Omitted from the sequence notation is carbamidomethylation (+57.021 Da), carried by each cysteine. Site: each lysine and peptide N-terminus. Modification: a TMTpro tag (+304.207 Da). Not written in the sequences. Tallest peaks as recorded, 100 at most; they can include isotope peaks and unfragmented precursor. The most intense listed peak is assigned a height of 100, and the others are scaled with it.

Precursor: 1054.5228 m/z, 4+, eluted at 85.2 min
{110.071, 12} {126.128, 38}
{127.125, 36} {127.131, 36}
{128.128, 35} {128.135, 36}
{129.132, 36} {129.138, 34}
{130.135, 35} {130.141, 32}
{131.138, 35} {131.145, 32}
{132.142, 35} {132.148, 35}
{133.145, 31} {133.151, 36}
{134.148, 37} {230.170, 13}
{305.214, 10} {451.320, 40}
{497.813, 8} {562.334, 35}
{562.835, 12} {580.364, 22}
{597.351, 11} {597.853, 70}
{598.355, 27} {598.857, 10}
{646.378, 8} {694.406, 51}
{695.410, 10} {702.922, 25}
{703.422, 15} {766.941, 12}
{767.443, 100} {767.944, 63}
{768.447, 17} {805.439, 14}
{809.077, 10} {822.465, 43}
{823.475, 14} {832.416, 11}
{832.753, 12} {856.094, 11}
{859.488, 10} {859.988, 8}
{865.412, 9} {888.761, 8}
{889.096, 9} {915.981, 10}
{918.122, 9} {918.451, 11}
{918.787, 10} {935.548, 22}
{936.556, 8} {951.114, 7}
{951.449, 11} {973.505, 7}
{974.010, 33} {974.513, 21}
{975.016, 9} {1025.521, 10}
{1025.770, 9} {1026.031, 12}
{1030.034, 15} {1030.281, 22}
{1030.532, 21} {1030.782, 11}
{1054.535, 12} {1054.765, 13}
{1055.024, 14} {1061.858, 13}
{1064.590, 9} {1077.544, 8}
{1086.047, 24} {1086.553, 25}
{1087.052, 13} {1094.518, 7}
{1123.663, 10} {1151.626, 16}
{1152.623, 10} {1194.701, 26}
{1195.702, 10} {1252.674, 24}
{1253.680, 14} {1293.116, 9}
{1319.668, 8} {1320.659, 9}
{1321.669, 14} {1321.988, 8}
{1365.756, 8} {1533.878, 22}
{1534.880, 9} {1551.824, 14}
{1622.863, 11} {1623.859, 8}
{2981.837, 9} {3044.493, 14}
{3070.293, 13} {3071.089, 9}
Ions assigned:
| m/z | ion |
|---|---|
| 451.320 | y1+ +K |
| 580.364 | y2+ +E |
| 694.406 | y3+ +N |
| 822.465 | y4+ +Q |
| 935.548 | y5+ +I |
| 1064.590 | y6+ +E |
| 1151.626 | y7+ +S |
| 1252.674 | y8+ +T |
| 1365.756 | y9+ +I |
| 1551.824 | y11+ +GE |
| 1622.863 | y12+ +A |
| 915.981 | y14++ +HA |
| 1086.047 | y18++ |
| 497.813 | b3++ +QKE |
| 1123.663 | b4+ +E |
| 562.334 | b4++ |
| 1194.701 | b5+ +A |
| 597.853 | b5++ |
| 646.378 | b6++ +P |
| 702.922 | b7++ +L |
| 1533.878 | b8+ +E |
| 767.443 | b8++ |
| 859.488 | b10++ +PS |
| 888.761 | b19+++ |
| 805.439 | y4-NH3+ |
| 1077.544 | y18-NH3++ |
| 974.010 | b12-H3PO4++ |
| 1030.034 | parent-H3PO4++++ |
| 110.071 | imm. H |
| 305.214 | cleaved tag |
| 126.128 | reporter ion |
| 127.125 | reporter ion |
| 127.131 | reporter ion |
| 128.128 | reporter ion |
| 128.135 | reporter ion |
| 129.132 | reporter ion |
| 129.138 | reporter ion |
| 130.135 | reporter ion |
| 130.141 | reporter ion |
| 131.138 | reporter ion |
| 131.145 | reporter ion |
| 132.142 | reporter ion |
| 132.148 | reporter ion |
| 133.145 | reporter ion |
| 133.151 | reporter ion |
| 134.148 | reporter ion |
| 562.835 | b4++ M+1 |
| 598.355 | b5++ M+1 |
| 598.857 | b5++ M+2 |
| 695.410 | y3+ M+1 |
| 703.422 | b7++ M+1 |
| 767.944 | b8++ M+1 |
| 768.447 | b8++ M+2 |
| 823.475 | y4+ M+1 |
| 859.988 | b10++ M+1 |
| 889.096 | b19+++ M+1 |
| 936.556 | y5+ M+1 |
| 974.513 | b12-H3PO4++ M+1 |
| 975.016 | b12-H3PO4++ M+2 |
| 1030.281 | parent-H3PO4++++ M+1 |
| 1030.532 | parent-H3PO4++++ M+2 |
| 1030.782 | parent-H3PO4++++ M+3 |
| 1086.553 | y18++ M+1 |
| 1087.052 | y18++ M+2 |
| 1152.623 | y7+ M+1 |
| 1195.702 | b5+ M+1 |
| 1253.680 | y8+ M+1 |
| 1534.880 | b8+ M+1 |
| 1623.859 | y12+ M+1 |
Top candidate: QKEEAPLEPSCS[+79.9663]PGADHAAGEITSEIQNEK
Certainty: strong, 95%
Lower-ranked matches: -
PTMs: phosphorylation on S12
Formula: C157[13C]21H288N41[15N]6O65PS
Monoisotopic mass: 4214.0660 Da
Error: -0.9 ppm
Share of listed intensity explained: 83%
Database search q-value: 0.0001
Protein's organism: Mus musculus
Neutral mass: 4214.062 Da
Stretches of unproven order: Q1-E3, P9-S10, C11-S12, P13-D16, H17-A18, G20-E21

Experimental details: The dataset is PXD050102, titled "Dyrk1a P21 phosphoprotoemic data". This sample is of Mus musculus origin. The sample: material: whole brain; time: postnatal day 21; extract: phosphopeptide immunoaffinity enrichment. Digest: trypsin. Fragmentation: HCD; instrument: Orbitrap Fusion.